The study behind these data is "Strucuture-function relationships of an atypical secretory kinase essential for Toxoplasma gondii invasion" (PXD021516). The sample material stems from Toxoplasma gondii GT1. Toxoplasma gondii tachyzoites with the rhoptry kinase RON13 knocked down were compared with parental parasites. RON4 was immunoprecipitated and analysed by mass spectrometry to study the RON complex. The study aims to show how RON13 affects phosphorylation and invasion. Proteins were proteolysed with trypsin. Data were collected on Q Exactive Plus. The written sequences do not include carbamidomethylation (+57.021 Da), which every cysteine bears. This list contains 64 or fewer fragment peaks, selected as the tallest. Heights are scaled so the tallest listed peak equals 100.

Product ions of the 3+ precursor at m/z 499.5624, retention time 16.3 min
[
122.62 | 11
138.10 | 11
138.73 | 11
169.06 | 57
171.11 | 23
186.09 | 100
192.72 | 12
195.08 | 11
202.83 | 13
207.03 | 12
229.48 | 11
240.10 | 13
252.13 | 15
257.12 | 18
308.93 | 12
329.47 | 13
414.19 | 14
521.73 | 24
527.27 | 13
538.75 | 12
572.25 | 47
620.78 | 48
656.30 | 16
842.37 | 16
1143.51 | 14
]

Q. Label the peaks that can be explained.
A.
527.27,y4
656.30,y5
842.37,y7
521.73,y9(2+)
1143.51,y10
572.25,y10(2+)
620.78,y11(2+)
186.09,b2
257.12,b3
169.06,b2-17
240.10,b3-17

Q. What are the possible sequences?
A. GQAPTAEDAEHQSR
Confidence in the match: 0.99

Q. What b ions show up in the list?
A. b2 and b3.

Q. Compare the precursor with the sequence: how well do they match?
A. Error in ppm: +0.1 (calculated m/z 499.5623).